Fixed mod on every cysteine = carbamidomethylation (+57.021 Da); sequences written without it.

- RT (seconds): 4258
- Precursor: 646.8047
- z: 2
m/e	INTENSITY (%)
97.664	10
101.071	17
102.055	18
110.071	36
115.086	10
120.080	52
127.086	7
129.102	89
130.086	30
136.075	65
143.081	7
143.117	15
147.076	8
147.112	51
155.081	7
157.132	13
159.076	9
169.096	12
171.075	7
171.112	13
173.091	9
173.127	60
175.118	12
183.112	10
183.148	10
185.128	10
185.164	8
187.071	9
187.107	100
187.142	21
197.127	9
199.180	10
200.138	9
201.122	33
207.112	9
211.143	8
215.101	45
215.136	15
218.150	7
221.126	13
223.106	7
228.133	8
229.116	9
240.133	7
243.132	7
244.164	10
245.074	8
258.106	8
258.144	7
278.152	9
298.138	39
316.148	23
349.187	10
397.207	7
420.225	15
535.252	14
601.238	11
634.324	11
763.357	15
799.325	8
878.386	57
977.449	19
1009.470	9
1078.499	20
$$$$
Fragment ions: E immonium = 102.055, y1-H2O = 129.102, y1-NH3 = 130.086, y1 = 147.112, a2 = 187.107, b2 = 215.101, internal N(+0.98)AA = 258.106, y2 = 278.152, b3-H2O = 298.138, b3 = 316.148, y3 = 349.187, b4-H2O = 397.207, y4 = 420.225, y5 = 535.252, y6 = 634.324, y7 = 763.357, y8 = 878.386, y9 = 977.449, y10 = 1078.499
Best hit: N(+0.98)VTVDEVN(+0.98)AAMK, 0.98
Mods: deamidation on N1 and deamidation on N8
Calculated mass: 1291.5966 Da
Precursor error: -1.3 ppm
Bond coverage: 10 of 11
Residues whose order the peaks leave open: N1-V2

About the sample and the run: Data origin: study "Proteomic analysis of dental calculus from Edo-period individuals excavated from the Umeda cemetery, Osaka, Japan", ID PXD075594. Sample conditions: organism: Homo sapiens; material: dental calculus (archaeological). The protease here was trypsin. Mass spectrometer: Q Exactive Plus. Fragmentation method: HCD.